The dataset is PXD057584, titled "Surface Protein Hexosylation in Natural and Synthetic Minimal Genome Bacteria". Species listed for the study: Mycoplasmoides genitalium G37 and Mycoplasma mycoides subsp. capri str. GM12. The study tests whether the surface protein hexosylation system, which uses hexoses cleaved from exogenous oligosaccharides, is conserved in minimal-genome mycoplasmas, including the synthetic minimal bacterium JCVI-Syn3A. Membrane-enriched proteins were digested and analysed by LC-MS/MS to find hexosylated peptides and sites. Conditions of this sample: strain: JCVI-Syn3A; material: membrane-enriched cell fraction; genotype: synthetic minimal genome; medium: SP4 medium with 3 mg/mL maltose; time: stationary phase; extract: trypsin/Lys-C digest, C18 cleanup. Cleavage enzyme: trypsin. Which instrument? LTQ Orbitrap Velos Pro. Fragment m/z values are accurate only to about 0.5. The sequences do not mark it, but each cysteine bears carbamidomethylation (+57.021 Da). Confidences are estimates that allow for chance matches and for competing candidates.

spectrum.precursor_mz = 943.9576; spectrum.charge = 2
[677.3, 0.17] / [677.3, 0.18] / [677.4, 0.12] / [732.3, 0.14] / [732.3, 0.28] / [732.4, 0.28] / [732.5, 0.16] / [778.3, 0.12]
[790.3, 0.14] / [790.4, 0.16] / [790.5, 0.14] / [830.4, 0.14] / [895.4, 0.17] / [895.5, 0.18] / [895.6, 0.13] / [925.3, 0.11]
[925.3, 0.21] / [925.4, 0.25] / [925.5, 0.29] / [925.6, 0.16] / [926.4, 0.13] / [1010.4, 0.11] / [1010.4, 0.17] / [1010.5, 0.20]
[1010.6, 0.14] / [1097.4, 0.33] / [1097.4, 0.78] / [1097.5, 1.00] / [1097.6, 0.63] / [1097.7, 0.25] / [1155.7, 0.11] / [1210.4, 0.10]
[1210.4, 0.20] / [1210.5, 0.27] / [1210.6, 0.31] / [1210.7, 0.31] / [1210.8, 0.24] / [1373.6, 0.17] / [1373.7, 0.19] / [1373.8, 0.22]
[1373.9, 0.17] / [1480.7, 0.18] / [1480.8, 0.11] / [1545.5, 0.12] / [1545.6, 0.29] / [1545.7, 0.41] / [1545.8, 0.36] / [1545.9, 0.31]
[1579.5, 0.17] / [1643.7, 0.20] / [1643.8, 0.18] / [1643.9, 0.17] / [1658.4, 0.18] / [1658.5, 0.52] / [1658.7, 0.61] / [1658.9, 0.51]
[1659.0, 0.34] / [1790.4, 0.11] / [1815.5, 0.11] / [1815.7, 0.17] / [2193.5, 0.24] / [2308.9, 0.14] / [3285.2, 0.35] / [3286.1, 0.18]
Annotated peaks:
| m/z | ion |
|---|---|
| 732.4 | y6 |
| 895.5 | y7 |
| 1010.5 | y8 |
| 1097.5 | y9 |
| 1210.6 | y10 |
| 1373.8 | y11 |
| 1545.7 | y13 |
| 1658.7 | y14 |
| 677.3 | b6 |
| 790.4 | b7 |
| 1155.7 | b10 |
| 1480.7 | b13 |
| 1643.7 | b14 |
Proposed peptide: DLIN(+0.98)GYISDYPDLYPK
How sure: near certain
Could also be: none found
Mods: deamidation on N4
Elemental formula: C88H127N17O29
Calculated monoisotopic mass: 1885.8986 Da
Share of listed intensity explained: 26%
Backbone bonds with an ion: 10 of 15
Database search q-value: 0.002
From protein: Glycerophosphoryl diester phosphodiesterase family protein (TS59_0167, A0AAE2EI40)
Position in protein: 218-233
Observed mass: 1885.901 Da
Order not shown by the fragments: D1-L2, N4-G5, P11-L13, P15-K16